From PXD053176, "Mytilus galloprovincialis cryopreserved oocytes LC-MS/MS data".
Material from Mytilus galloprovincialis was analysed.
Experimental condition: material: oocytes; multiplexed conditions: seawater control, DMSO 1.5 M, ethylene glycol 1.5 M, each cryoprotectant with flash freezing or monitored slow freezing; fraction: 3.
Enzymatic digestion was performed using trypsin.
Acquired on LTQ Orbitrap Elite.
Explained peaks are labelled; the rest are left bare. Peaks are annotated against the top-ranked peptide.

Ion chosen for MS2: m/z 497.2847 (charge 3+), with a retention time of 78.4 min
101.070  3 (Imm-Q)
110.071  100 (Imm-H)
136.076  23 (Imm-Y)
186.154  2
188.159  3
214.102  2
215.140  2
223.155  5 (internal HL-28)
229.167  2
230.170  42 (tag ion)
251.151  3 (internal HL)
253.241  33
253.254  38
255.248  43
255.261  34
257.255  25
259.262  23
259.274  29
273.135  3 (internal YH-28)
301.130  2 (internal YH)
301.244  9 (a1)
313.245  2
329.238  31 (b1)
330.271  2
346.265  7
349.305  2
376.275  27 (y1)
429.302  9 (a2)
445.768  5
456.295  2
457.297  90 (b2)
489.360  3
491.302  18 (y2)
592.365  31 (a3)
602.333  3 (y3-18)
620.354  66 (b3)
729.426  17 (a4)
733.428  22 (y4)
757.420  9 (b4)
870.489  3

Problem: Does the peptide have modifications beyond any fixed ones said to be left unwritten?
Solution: Yes, report a TMT 6/10/11-plex tag on the N-terminus and a TMT 6/10/11-plex tag on K8.

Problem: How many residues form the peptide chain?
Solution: A total of 8 residues.

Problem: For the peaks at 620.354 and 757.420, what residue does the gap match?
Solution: For a gap of 137.066, the match is histidine (H), with residue mass 137.059.

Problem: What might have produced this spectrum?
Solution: [TMT6plex]-VQYHLEDK[TMT6plex]
ID confidence: confident

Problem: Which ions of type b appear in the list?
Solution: b1, b2, b3 and b4.

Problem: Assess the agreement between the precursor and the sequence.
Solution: With a calculated m/z of 497.2854, the error comes to -1.3 ppm.

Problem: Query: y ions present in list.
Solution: y1, y2 and y4.

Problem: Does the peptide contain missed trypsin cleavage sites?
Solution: No missed sites.